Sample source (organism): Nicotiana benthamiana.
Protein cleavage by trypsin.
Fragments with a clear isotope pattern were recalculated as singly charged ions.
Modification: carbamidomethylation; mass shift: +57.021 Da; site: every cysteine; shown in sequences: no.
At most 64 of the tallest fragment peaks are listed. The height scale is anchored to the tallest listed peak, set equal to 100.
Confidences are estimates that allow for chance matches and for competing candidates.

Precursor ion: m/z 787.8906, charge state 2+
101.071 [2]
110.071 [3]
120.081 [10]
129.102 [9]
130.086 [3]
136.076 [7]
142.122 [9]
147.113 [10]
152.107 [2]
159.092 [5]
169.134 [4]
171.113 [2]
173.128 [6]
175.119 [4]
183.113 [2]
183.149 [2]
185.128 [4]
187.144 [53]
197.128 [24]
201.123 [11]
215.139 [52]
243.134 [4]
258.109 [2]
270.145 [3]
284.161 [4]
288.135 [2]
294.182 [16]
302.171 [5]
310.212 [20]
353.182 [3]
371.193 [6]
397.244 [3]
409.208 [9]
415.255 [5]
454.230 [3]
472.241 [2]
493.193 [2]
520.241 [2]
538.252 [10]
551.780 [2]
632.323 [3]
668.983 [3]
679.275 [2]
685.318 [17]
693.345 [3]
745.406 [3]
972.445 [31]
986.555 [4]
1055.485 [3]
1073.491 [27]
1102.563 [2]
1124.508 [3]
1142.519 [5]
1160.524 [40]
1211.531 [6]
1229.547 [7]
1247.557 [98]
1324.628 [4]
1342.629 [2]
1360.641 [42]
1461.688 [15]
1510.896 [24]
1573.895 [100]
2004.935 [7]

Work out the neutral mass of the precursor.
1573.767 Da, from (m/z − 1.00728) × 2.

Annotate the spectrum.
147.113 y1, 294.182 y2, 409.208 y3, 538.252 y4, 685.318 y5, 972.445 y7, 1073.491 y8, 1160.524 y9, 1247.557 y10, 1360.641 y11, 1461.688 y12, 215.139 b2, 415.255 b4, 129.102 y1-H2O, 130.086 y1-NH3, 520.241 y4-H2O, 1055.485 y8-H2O, 1142.519 y9-H2O, 1229.547 y10-H2O, 1342.629 y11-H2O, 197.128 b2-H2O, 310.212 b3-H2O, 397.244 b4-H2O, 187.144 a2, 173.128 int IS-CO, 183.113 int IS-H2O, 201.123 int IS, 284.161 int TIS-H2O, 288.135 int TW, 302.171 int TIS, 493.193 int TFED, 120.081 imm(F), 159.092 imm(W)

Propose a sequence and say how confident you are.
ITISSTWTFEDFK (prob. 99%)